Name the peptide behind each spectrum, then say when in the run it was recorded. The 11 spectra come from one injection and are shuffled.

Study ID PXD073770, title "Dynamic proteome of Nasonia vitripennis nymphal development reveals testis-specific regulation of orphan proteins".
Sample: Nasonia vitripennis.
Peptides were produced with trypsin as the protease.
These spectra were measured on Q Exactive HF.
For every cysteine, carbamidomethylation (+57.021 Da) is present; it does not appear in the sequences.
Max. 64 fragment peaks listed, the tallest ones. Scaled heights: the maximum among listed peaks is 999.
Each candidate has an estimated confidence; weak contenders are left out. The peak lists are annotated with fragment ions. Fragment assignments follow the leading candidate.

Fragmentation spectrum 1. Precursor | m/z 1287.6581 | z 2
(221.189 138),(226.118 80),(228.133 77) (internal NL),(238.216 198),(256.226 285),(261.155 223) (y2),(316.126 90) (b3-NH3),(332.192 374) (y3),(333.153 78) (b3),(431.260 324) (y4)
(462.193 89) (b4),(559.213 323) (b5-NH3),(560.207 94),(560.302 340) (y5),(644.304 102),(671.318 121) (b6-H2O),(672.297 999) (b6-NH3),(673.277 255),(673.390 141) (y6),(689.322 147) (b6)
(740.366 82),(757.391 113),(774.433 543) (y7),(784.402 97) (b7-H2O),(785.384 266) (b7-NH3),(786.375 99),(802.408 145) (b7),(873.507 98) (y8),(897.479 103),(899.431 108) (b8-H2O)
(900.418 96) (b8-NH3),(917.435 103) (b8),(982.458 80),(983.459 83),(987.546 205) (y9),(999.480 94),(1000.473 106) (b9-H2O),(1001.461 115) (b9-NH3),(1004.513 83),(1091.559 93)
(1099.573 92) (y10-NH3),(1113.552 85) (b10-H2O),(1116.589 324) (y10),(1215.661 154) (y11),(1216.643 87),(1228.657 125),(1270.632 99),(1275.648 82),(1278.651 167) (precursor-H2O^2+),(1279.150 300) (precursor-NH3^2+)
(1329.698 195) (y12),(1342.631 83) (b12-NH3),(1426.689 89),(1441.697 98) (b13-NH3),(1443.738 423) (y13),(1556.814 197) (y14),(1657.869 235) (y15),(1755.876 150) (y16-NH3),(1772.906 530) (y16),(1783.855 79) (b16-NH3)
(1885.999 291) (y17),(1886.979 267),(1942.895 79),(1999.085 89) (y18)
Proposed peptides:
  QGFENLIDTLNNVENVTLEVANK | 0.99
Recorded at 90.5 min

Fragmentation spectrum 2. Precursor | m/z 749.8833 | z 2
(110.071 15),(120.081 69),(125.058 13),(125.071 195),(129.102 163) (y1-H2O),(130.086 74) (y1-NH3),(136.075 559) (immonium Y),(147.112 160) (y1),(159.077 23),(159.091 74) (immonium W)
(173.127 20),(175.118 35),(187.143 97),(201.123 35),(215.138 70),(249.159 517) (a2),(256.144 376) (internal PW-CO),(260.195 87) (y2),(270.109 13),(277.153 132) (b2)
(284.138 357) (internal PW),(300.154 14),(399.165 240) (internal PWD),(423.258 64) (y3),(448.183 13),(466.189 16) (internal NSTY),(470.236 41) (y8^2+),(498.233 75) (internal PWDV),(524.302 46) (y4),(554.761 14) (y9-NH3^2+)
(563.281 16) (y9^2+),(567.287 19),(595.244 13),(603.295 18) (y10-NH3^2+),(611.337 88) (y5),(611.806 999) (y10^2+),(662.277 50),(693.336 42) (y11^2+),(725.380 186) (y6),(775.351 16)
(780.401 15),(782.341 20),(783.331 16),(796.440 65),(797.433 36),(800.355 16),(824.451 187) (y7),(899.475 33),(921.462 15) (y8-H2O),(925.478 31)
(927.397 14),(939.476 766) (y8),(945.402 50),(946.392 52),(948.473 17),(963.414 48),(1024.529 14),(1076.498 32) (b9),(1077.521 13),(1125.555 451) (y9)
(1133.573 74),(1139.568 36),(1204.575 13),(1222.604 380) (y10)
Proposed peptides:
  LYPWDVNSTYIK | 0.99
Recorded at 77.1 min

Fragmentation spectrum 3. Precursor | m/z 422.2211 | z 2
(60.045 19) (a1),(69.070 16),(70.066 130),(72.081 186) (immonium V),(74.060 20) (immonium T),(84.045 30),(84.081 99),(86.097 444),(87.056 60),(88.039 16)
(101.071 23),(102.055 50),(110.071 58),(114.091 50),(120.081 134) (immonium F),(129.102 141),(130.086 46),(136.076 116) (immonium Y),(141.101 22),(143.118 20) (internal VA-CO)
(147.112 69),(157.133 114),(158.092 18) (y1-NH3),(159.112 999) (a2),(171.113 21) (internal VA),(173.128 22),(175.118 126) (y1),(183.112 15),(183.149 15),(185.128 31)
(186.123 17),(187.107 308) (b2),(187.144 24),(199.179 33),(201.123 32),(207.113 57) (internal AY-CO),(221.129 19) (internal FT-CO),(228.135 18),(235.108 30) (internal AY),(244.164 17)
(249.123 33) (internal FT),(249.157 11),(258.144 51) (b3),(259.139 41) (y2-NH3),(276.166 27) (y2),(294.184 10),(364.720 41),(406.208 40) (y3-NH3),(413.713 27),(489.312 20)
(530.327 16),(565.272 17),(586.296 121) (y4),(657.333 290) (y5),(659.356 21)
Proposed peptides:
  SVAYFTR | 0.85
Recorded at 35.5 min

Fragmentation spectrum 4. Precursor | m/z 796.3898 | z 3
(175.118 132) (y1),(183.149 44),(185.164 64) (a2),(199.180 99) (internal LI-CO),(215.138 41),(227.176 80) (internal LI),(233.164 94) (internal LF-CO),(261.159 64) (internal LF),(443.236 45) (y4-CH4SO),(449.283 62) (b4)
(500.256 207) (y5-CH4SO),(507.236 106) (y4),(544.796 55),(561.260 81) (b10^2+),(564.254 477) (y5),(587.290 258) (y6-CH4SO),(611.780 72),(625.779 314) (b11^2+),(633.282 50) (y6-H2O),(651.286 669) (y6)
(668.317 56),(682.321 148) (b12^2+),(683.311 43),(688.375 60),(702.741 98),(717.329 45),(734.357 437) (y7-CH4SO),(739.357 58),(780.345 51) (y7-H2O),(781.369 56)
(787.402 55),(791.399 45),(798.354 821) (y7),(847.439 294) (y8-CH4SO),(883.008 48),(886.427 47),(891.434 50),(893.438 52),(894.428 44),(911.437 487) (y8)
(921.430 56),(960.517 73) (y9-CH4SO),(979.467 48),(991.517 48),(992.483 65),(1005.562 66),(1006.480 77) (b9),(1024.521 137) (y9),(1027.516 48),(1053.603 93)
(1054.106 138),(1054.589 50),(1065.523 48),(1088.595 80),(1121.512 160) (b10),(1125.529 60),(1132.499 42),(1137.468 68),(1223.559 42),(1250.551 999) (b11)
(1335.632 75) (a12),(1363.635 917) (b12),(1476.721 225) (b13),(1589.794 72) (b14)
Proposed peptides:
  IVVHPTEDDDELILFSGGM(ox)QR | 0.99
Recorded at 71.0 min

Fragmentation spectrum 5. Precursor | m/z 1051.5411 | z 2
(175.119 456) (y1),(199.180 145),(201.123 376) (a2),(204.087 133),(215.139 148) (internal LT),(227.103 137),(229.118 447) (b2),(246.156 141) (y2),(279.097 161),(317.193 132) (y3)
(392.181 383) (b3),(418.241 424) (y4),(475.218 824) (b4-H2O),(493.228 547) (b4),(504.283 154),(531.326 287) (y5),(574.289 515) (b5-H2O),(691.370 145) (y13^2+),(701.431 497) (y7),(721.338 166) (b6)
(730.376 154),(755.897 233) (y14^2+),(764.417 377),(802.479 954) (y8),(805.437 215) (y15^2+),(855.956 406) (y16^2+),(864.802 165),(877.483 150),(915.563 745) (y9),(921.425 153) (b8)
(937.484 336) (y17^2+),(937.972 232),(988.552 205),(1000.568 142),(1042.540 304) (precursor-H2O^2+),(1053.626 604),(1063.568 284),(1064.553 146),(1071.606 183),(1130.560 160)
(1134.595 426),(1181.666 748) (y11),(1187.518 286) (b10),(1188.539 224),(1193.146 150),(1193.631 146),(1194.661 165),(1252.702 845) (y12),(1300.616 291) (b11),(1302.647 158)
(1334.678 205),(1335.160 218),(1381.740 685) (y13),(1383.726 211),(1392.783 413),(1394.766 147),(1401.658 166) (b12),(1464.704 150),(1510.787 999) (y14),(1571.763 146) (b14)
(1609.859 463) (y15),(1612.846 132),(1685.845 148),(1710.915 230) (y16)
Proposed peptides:
  DLYTVEEAEHLTGLITAAR | 0.99
Recorded at 83.3 min

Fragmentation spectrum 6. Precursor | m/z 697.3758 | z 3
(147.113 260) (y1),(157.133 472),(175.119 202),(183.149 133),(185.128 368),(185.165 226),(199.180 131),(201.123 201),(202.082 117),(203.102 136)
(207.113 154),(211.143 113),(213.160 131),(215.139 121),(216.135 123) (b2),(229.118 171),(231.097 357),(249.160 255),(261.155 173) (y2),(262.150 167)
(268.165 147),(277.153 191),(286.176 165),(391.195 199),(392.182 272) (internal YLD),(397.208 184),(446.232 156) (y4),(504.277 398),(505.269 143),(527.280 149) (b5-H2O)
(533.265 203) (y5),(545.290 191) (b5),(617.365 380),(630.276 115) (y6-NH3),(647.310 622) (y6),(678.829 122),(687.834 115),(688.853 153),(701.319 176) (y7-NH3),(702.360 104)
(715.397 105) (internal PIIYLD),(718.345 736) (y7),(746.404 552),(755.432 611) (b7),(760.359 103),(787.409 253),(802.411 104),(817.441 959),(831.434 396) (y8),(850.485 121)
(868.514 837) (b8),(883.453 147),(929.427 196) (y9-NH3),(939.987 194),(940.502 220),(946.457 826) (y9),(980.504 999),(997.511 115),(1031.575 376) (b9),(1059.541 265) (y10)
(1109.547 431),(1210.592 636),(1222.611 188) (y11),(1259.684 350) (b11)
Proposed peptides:
  SKVETPIIYLDLANSNANK | 0.99
Further peaks fit a co-eluting peptide: ALTEYAEIIESR, 2+, precursor 697.86. Ions: 175.119: y1, 185.128: b2, 262.150: y2, 286.176: b3, 391.195: y3, 504.277: y4, 617.365: y5, 746.404: y6, 817.441: y7, 980.504: y8, 1109.547: y9, 1210.592: y10
Recorded at 69.1 min

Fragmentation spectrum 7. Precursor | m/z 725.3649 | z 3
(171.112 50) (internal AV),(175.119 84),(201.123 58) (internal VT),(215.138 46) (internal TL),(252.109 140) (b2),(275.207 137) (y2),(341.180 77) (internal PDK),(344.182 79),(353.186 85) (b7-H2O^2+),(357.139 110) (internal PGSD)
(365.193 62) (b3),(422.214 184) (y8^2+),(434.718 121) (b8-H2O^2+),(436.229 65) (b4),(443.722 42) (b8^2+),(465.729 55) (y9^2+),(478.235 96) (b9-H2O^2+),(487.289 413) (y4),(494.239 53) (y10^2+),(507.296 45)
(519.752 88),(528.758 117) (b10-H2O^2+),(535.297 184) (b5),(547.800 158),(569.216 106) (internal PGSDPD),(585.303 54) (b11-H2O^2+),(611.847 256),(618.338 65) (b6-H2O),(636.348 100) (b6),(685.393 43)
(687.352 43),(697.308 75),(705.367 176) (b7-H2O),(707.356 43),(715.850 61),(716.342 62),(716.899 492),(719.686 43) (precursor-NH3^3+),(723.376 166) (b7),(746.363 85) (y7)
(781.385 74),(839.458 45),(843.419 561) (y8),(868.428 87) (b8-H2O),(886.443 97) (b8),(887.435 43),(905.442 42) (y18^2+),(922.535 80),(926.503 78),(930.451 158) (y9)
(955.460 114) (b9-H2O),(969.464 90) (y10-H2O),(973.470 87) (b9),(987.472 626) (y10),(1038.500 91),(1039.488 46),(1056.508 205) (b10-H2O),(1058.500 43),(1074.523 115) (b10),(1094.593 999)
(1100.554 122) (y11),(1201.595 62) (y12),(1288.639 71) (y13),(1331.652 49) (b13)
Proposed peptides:
  HNIAVTSYSTLGSPGSDPDKK | 0.99
Recorded at 35.5 min

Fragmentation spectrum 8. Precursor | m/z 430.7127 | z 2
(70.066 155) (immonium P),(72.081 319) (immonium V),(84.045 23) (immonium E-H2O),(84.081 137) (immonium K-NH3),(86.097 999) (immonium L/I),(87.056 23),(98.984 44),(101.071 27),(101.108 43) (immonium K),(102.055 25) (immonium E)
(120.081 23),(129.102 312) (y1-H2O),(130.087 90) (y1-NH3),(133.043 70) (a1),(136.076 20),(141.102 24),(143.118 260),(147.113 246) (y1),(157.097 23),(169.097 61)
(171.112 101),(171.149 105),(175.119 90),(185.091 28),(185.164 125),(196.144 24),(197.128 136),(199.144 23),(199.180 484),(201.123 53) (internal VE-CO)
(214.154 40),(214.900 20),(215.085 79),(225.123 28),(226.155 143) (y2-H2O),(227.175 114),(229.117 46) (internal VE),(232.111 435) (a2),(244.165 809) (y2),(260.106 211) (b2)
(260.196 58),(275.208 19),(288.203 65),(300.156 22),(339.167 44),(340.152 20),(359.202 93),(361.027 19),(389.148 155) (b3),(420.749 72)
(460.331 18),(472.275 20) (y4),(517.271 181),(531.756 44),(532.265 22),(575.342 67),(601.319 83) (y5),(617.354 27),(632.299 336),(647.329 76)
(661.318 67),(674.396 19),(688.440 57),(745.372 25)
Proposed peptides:
  CVEIDPK | 0.90
Recorded at 23.7 min

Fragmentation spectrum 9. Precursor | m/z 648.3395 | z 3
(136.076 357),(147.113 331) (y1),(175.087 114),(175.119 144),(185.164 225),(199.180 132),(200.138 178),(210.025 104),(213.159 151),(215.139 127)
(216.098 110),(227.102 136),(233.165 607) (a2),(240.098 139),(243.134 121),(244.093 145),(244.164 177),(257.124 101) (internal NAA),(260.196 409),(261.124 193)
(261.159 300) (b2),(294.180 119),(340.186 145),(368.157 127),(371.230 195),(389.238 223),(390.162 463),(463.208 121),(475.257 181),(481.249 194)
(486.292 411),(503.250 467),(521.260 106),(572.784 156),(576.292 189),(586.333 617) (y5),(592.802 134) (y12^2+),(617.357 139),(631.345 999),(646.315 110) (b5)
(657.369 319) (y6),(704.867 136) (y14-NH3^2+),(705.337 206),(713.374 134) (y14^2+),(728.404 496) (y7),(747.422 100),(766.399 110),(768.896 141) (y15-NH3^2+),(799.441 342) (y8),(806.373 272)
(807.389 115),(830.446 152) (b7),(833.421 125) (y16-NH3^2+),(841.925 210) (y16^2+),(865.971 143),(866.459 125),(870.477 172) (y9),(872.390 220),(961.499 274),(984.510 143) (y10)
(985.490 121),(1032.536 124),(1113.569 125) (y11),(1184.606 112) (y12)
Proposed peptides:
  FLEQQLAENAAAAPARDK | 0.99
Recorded at 47.7 min

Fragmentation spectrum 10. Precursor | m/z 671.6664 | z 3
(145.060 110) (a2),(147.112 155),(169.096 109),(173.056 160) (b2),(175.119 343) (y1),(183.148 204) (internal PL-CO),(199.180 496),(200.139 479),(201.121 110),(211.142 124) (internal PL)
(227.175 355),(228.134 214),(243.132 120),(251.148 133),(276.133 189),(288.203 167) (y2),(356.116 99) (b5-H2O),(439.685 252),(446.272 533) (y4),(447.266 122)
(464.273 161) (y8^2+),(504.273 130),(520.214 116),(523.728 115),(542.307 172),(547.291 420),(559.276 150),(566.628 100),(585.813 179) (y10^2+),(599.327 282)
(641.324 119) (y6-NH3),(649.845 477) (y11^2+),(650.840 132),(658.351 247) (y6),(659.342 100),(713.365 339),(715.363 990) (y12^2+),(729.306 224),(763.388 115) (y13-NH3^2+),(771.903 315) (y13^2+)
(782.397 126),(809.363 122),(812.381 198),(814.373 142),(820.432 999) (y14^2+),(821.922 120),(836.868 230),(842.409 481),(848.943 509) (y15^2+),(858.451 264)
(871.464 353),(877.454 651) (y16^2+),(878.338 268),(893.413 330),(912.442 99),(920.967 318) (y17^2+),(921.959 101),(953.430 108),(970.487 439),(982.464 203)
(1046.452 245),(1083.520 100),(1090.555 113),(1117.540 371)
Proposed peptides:
  GDSGGPLMQQDRLPDGTLR | 0.99
Recorded at 52.1 min

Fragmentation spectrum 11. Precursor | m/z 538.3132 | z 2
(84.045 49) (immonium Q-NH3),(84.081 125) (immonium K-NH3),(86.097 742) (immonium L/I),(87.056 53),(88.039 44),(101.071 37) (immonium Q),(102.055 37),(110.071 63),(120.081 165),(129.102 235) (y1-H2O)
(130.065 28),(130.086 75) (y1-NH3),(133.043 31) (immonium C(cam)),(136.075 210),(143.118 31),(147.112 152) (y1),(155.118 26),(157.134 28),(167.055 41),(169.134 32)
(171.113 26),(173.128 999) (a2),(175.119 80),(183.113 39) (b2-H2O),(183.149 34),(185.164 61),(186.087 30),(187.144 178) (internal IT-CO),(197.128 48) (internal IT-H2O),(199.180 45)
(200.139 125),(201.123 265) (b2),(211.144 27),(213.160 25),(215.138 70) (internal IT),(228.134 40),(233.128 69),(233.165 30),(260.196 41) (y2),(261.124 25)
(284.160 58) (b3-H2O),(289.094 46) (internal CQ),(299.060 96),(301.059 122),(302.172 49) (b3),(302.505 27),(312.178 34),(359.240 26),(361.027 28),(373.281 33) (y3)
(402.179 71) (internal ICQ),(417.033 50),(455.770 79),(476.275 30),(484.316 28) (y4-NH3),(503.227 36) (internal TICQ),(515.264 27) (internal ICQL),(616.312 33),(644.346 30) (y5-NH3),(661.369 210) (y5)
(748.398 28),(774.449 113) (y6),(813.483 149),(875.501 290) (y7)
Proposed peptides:
  SITICQLLK | 0.99
Recorded at 69.7 min